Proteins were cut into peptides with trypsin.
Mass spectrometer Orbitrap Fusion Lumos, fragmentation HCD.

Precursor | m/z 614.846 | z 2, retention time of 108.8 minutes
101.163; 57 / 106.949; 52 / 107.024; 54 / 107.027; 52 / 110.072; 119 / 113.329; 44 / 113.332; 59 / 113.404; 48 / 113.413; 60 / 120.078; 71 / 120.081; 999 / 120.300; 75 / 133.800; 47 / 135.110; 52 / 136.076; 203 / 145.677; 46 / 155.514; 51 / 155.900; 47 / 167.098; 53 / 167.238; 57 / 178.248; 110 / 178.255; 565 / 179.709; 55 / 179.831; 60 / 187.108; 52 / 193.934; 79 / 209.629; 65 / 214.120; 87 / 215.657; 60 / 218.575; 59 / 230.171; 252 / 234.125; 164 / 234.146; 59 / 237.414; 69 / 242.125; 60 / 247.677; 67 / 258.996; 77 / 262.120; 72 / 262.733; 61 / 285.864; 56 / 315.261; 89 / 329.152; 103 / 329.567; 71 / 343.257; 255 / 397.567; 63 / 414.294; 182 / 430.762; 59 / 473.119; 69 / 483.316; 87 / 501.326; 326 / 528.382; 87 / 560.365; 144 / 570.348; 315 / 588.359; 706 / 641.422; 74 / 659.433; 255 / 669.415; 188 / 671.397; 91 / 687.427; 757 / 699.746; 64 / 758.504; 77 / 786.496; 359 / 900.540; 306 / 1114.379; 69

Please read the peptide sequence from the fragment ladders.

The 2+ precursor ion, m/z 614.846, has neutral mass 1227.677 Da.

b series, read from the N-terminus, beginning at a proton (1.007):
b1 343.257: +342.250 = L/I with the terminal +229.16
b2 414.294: +71.037 = A
b3 501.326: +87.032 = S
b4 588.359: +87.033 = S
b5 687.427: +99.068 = V
b6 786.496: +99.069 = V
b7 900.540: +114.044 = N
Gap from the last b ion to MH+ - H2O: 310.13 = a gap that may be F + Y (this step gives no order)

Result: (+229.16)-LASSVVN[gap 310.13], incomplete where a mass is shown. Read L as L or I.

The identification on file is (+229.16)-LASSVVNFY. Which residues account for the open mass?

- FY: calculated 310.132, observed 310.13
The whole peptide comes to 1227.670 Da, against 1227.677 measured.

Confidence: 99%
Fragment matches: 120.081 (imm. F) | 136.076 (imm. Y) | 187.108 (int SV) | 214.120 (int VN) | 230.171 (cleaved tag) | 234.125 (int NF-CO) | 262.120 (int NF) | 315.261 (a1+) | 329.152 (y2+) | 343.257 (b1+) | 414.294 (b2+) | 483.316 (b3-H2O+) | 501.326 (b3+) | 560.365 (a4+) | 570.348 (b4-H2O+) | 588.359 (b4+) | 659.433 (a5+) | 669.415 (b5-H2O+) | 687.427 (b5+) | 758.504 (a6+) | 786.496 (b6+) | 900.540 (b7+)